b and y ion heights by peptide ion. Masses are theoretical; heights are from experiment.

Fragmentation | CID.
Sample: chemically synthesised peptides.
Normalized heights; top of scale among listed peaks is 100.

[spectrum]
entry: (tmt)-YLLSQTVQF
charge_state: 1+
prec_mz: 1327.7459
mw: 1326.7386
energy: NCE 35
m/z | Relative intensity | Ion
---: | ---: | ---:
393.213 | 6 | y_3
506.318 | 18 | b_2
619.402 | 29 | b_3
706.434 | 17 | b_4
834.492 | 35 | b_5
935.540 | 59 | b_6
1034.608 | 54 | b_7
1162.667 | 100 | b_8

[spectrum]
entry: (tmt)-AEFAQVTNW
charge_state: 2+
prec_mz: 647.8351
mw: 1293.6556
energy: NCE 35
m/z | Relative intensity | Ion
---: | ---: | ---:
205.097 | 10 | y_1
301.207 | 10 | b_1
319.140 | 30 | y_2
420.188 | 42 | y_3
430.250 | 11 | b_2
519.256 | 21 | y_4
577.318 | 52 | b_3
718.352 | 6 | y_6
776.414 | 61 | b_5
865.420 | 1 | y_7
875.482 | 100 | b_6
976.530 | 65 | b_7
994.463 | 5 | y_8
1090.573 | 32 | b_8

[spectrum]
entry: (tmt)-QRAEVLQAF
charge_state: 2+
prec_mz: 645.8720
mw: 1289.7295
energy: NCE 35
m/z | Relative intensity | Ion
---: | ---: | ---:
237.123 | 2 | y_2
358.229 | 8 | b_1
365.182 | 2 | y_3
407.243 | 4 | b_5^2
463.785 | 15 | b_6^2
514.330 | 16 | b_2
527.814 | 100 | b_7^2
563.333 | 54 | b_8^2
585.367 | 1 | b_3
714.410 | 5 | b_4
813.478 | 7 | b_5
926.562 | 17 | b_6
933.515 | 1 | y_8
1054.621 | 7 | b_7
1125.658 | 1 | b_8

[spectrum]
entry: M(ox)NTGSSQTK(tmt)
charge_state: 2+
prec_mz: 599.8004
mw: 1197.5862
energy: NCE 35
m/z | Relative intensity | Ion
---: | ---: | ---:
262.086 | 48 | b_2
346.711 | 2 | y_4^2
363.133 | 29 | b_3
376.276 | 76 | y_1
420.155 | 9 | b_4
469.261 | 22 | y_7^2
477.323 | 100 | y_2
507.187 | 15 | b_5
526.283 | 8 | y_8^2
605.382 | 15 | y_3
692.414 | 67 | y_4
722.277 | 12 | b_7
779.446 | 29 | y_5
823.325 | 13 | b_8
836.468 | 90 | y_6
937.515 | 46 | y_7
1051.558 | 3 | y_8

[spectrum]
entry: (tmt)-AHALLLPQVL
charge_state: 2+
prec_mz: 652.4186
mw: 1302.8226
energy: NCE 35
m/z | Relative intensity | Ion
---: | ---: | ---:
368.239 | 6 | b_5^2
424.781 | 6 | b_6^2
438.266 | 3 | b_2
456.282 | 43 | y_4
473.308 | 2 | b_7^2
509.303 | 1 | b_3
537.337 | 43 | b_8^2
569.366 | 8 | y_5
586.871 | 67 | b_9^2
622.387 | 5 | b_4
735.471 | 17 | b_5
848.556 | 100 | b_6
1073.667 | 1 | b_8

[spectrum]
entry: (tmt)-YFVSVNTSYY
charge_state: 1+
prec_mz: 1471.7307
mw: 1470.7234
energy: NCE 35
m/z | Relative intensity | Ion
---: | ---: | ---:
540.302 | 50 | b_2
639.370 | 90 | b_3
726.402 | 81 | b_4
825.471 | 79 | b_5
939.514 | 100 | b_6
1040.561 | 87 | b_7
1079.504 | 6 | y_9
1127.593 | 98 | b_8
1290.657 | 82 | b_9

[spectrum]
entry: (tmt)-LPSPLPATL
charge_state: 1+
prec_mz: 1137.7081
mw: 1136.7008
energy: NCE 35
m/z | Relative intensity | Ion
---: | ---: | ---:
343.254 | 9 | b_1
401.239 | 20 | y_4
440.307 | 2 | b_2
514.324 | 1 | y_5
527.339 | 22 | b_3
611.376 | 27 | y_6
624.392 | 1 | b_4
698.408 | 2 | y_7
737.476 | 98 | b_5
795.461 | 100 | y_8
834.529 | 2 | b_6
905.566 | 25 | b_7
1006.613 | 36 | b_8

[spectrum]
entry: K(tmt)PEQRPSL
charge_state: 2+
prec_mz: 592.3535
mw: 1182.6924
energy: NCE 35
m/z | Relative intensity | Ion
---: | ---: | ---:
219.134 | 2 | y_2
316.187 | 12 | y_3
356.713 | 5 | b_4^2
365.198 | 1 | y_6^2
413.725 | 7 | y_7^2
434.764 | 100 | b_5^2
455.318 | 38 | b_2
472.288 | 5 | y_4
483.290 | 2 | b_6^2
526.806 | 26 | b_7^2
600.346 | 63 | y_5
712.419 | 11 | b_4
729.389 | 16 | y_6
826.442 | 62 | y_7
868.520 | 6 | b_5

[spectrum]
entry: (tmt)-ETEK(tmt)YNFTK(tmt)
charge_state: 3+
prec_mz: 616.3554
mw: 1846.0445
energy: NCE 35
m/z | Relative intensity | Ion
---: | ---: | ---:
188.642 | 2 | y_1^2
359.213 | 23 | b_1
376.276 | 19 | y_1
460.260 | 12 | b_2
473.784 | 46 | b_4^2
477.323 | 40 | y_2
555.316 | 47 | b_5^2
589.303 | 28 | b_3
612.337 | 11 | b_6^2
624.392 | 29 | y_3
629.882 | 57 | y_6^2
685.871 | 50 | b_7^2
694.403 | 23 | y_7^2
736.395 | 20 | b_8^2
738.435 | 28 | y_4
744.927 | 100 | y_8^2
901.498 | 20 | y_5
946.561 | 2 | b_4
1109.624 | 1 | b_5
1223.667 | 1 | b_6
1258.756 | 1 | y_6

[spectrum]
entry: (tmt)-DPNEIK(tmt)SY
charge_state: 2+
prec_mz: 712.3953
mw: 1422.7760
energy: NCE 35
m/z | Relative intensity | Ion
---: | ---: | ---:
345.197 | 74 | b_1
442.250 | 2 | b_2
540.300 | 8 | y_7^2
556.293 | 7 | b_3
578.342 | 43 | b_6^2
621.858 | 60 | b_7^2
626.371 | 19 | y_3
685.335 | 25 | b_4
739.455 | 22 | y_4
798.419 | 9 | b_5
868.498 | 5 | y_5
982.541 | 3 | y_6
1079.593 | 100 | y_7

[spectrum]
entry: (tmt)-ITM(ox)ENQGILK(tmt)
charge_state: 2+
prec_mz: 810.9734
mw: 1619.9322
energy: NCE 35
m/z | Relative intensity | Ion
---: | ---: | ---:
343.254 | 63 | b_1
376.276 | 100 | y_1
444.302 | 35 | b_2
489.360 | 100 | y_2
591.337 | 10 | b_3
602.444 | 18 | y_3
639.850 | 2 | y_9^2
659.465 | 80 | y_4
720.380 | 27 | b_4
787.524 | 29 | y_5
834.423 | 14 | b_5
901.567 | 78 | y_6
962.481 | 27 | b_6
1019.503 | 16 | b_7
1030.609 | 35 | y_7
1132.587 | 43 | b_8
1177.645 | 14 | y_8
1245.671 | 51 | b_9
1278.693 | 55 | y_9

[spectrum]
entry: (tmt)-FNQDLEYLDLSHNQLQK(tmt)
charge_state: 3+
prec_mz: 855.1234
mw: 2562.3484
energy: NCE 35
m/z | Relative intensity | Ion
---: | ---: | ---:
252.671 | 2 | y_2^2
373.242 | 2 | y_4^2
376.276 | 100 | y_1
377.239 | 19 | b_1
430.264 | 8 | y_5^2
491.282 | 9 | b_2
498.793 | 52 | y_6^2
504.334 | 63 | y_2
542.309 | 22 | y_7^2
598.851 | 5 | y_8^2
617.418 | 71 | y_3
619.340 | 15 | b_3
656.365 | 16 | y_9^2
712.907 | 17 | y_10^2
734.367 | 67 | b_4
745.477 | 62 | y_4
794.438 | 29 | y_11^2
847.451 | 14 | b_5
858.960 | 5 | y_12^2
859.520 | 53 | y_5
909.947 | 70 | b_13^2
915.502 | 22 | y_13^2
973.015 | 8 | y_14^2
973.976 | 66 | b_14^2
976.494 | 94 | b_6
996.579 | 48 | y_6
1030.518 | 62 | b_15^2
1037.044 | 6 | y_15^2
1083.611 | 42 | y_7
1094.066 | 15 | y_16^2
1094.547 | 71 | b_16^2
1139.557 | 40 | b_7
1196.695 | 31 | y_8
1252.641 | 30 | b_8
1311.722 | 13 | y_9
1367.668 | 79 | b_9
1424.806 | 3 | y_10
1480.752 | 41 | b_10
1567.784 | 30 | b_11
1587.869 | 2 | y_11
1704.843 | 2 | b_12

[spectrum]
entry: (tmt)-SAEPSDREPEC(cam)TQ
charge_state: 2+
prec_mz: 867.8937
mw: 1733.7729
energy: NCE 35
m/z | Relative intensity | Ion
---: | ---: | ---:
317.202 | 10 | b_1
388.239 | 19 | b_2
408.155 | 4 | y_3
486.751 | 6 | b_7^2
517.282 | 77 | b_3
537.197 | 4 | y_4
551.272 | 9 | b_8^2
561.230 | 2 | y_9^2
599.799 | 11 | b_9^2
614.335 | 2 | b_4
634.250 | 24 | y_5
664.320 | 54 | b_10^2
701.367 | 12 | b_5
744.335 | 23 | b_11^2
763.293 | 4 | y_6
794.859 | 18 | b_12^2
816.394 | 94 | b_6
919.394 | 98 | y_7
972.495 | 9 | b_7
1101.537 | 17 | b_8
1218.505 | 100 | y_10
1347.548 | 17 | y_11
1418.585 | 6 | y_12
1487.663 | 4 | b_11
1588.711 | 1 | b_12

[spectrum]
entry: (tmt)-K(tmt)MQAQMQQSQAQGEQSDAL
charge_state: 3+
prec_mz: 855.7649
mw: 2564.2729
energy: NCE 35
m/z | Relative intensity | Ion
---: | ---: | ---:
359.738 | 1 | b_2^2
405.198 | 2 | y_4
423.767 | 2 | b_3^2
523.315 | 11 | b_5^2
533.257 | 5 | y_5
587.428 | 2 | b_1
588.835 | 15 | b_6^2
652.865 | 26 | b_7^2
662.299 | 2 | y_6
716.894 | 47 | b_8^2
718.469 | 9 | b_2
719.321 | 14 | y_7
760.410 | 22 | b_9^2
824.439 | 83 | b_10^2
847.379 | 3 | y_8
859.958 | 9 | b_11^2
917.564 | 1 | b_4
918.416 | 15 | y_9
923.987 | 100 | b_12^2
952.498 | 12 | b_13^2
1017.019 | 54 | b_14^2
1045.623 | 2 | b_5
1046.475 | 5 | y_10
1081.048 | 34 | b_15^2
1124.564 | 11 | b_16^2
1133.507 | 9 | y_11
1176.663 | 1 | b_6
1182.078 | 5 | b_17^2
1217.596 | 3 | b_18^2
1261.566 | 3 | y_12
1389.624 | 3 | y_13